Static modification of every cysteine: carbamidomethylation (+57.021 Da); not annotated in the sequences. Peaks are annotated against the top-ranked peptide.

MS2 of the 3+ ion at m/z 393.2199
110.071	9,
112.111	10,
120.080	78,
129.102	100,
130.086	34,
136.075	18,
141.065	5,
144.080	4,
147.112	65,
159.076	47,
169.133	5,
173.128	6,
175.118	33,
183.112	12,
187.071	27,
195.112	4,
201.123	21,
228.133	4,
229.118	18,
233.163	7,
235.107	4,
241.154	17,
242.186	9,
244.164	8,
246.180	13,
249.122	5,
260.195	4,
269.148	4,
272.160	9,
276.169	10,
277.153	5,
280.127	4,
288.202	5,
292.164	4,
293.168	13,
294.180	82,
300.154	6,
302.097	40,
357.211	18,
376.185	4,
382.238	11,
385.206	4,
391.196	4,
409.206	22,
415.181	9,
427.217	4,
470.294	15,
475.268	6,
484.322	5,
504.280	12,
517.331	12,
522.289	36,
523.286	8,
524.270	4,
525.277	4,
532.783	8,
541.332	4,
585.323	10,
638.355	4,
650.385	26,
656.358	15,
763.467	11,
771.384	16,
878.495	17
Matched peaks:
y1 +K 147.112
y2 +F 294.180
y3 +D 409.206
y4 +L 522.289
y5 +K 650.385
y6 +L 763.467
y6²⁺ 382.238
y7 +D 878.495
y8²⁺ +A 475.268
y9²⁺ +D 532.783
b2 +ID 229.118
b3 +A 300.154
b4 +D 415.181
b6 +LK 656.358
y1-H2O 129.102
y1-NH3 130.086
y2-H2O 276.169
y2-NH3 277.153
y3-H2O 391.196
y4-H2O 504.280
y9-NH3²⁺ 524.270
a2 201.123
a3 272.160
int(DA-CO) 159.076
int(DA) 187.071
int(LK) 242.186
int(DAD) 302.097
int(DLK) 357.211
int(LDF) 376.185
int(DLKL) 470.294
imm F 120.080
Possible peptides:
- IDADLKLDFK	99%
Elemental formula: C54H88N12O17 | Precursor error: -1.0 ppm | Bond coverage: 9 of 9 | From protein: GMP reductase 1 (GMPR, P36959) | Protein positions: 4-13 | Taxon: Homo sapiens | Neutral mass: 1176.638 Da | Residues the ladder does not order: none

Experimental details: The origin of the sample is Homo sapiens. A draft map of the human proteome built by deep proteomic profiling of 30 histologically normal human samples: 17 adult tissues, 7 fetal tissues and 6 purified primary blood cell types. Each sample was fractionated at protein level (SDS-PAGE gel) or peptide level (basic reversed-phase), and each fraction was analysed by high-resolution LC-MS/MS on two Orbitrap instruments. Recorded for this sample: clinical group: histologically normal; time: adult; material: ovary; extract: SDS-PAGE gel protein fractionation; method: gel fractionation, LTQ Orbitrap Elite; fraction: 18. The peptides come from proteins digested with trypsin. Tandem mass spectra were obtained by HCD.